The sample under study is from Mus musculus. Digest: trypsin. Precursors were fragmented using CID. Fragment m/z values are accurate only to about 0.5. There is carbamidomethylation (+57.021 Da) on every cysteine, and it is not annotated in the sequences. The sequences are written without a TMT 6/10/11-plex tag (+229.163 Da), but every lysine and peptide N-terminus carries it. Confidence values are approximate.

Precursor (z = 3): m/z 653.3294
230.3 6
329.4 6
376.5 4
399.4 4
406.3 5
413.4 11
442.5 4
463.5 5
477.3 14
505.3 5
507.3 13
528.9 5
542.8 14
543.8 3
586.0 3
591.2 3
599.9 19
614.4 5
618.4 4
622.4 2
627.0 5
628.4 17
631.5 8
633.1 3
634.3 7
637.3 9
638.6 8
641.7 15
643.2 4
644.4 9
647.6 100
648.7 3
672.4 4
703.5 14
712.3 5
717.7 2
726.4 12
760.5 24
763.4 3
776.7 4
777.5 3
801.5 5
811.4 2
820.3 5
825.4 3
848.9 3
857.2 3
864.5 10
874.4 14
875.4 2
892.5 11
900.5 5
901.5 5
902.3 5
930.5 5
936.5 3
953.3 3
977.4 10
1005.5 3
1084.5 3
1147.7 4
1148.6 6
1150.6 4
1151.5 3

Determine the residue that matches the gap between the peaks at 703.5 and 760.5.
They sit 57.0 apart, and that matches glycine (G) (residue mass 57.0).

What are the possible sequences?
RFYEQMNGPVTSGSR (secure)

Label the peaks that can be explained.
406.3 [y4], 413.4 [b4++], 477.3 [b5++], 505.3 [a2], 507.3 [y5], 542.8 [b6++], 599.9 [b7++], 628.4 [b8++], 647.6 [prec-H2O+++], 703.5 [y7], 726.4 [b10++], 760.5 [y8], 825.4 [b4], 874.4 [y9], 875.4 [y9 iso1], 892.5 [b14++], 936.5 [b5-NH3], 1005.5 [y10], 1084.5 [b6]

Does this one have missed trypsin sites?
The chain stayed uncut after R1, which makes 1.

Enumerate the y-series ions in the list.
y4, y5, y7, y8, y9 and y10.

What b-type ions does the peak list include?
b4, b5, b6, b7, b8, b10 and b14.